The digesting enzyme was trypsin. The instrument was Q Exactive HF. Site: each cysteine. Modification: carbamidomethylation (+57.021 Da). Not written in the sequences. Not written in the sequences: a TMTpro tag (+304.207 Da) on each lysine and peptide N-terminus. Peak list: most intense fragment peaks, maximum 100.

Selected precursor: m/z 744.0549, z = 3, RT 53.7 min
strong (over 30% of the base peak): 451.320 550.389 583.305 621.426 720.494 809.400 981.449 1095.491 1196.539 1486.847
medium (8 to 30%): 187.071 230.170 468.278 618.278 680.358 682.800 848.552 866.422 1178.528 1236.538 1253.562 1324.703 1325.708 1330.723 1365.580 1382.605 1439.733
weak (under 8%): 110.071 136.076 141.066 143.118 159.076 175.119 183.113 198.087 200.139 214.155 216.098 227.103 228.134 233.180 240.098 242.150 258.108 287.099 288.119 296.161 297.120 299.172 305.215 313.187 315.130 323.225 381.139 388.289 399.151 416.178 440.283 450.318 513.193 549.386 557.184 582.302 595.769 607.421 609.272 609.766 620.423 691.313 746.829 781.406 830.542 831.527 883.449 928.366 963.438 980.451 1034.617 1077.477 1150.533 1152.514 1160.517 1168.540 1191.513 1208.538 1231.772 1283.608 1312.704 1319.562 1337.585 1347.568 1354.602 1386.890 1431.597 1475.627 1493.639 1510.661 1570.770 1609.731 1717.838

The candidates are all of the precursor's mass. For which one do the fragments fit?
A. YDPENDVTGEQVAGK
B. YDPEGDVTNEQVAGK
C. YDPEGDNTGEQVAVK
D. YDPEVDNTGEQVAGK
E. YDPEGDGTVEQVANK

Answer: C, YDPEGDNTGEQVAVK.

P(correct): 99%
What each peak is: 621.426 is y(3) | 583.305 is b(2) | 451.320 is y(1) | 550.389 is y(2) | 809.400 is b(4) | 1196.539 is b(8) | 981.449 is b(6) | 1095.491 is b(7) | 720.494 is y(4) | 1178.528 is b(8)-18 | 1382.605 is b(10) | 866.422 is b(5) | 1365.580 is b(10)-17 | 468.278 is b(1) | 1236.538 is b(9)-17 | 1253.562 is b(9) | 187.071 is EG internal | 680.358 is b(3) | 848.552 is y(5) | 305.215 is whole tag | 315.130 is GEQ internal | 781.406 is a(4) | 1493.639 is b(11)-17 | 159.076 is TG internal | 240.098 is EQ-18 internal | 1077.477 is b(7)-18 | 200.139 is QV-28 internal | 831.527 is y(5)-17 | 258.108 is EQ internal | 1609.731 is b(12) | 288.119 is TGE internal | 216.098 is NT internal | 440.283 is a(1) | 1510.661 is b(11) | 399.151 is DPEG internal | 228.134 is QV internal | 963.438 is b(6)-18 | 416.178 is TGEQ internal | 1034.617 is y(7) | 297.120 is GEQ-18 internal | 513.193 is PEGDN internal | 1354.602 is a(10) | 287.099 is GDN internal | 1168.540 is a(8) | 227.103 is PE internal | 299.172 is QVA internal | 141.066 is TG-18 internal | 198.087 is NT-18 internal | 136.076 is Y immonium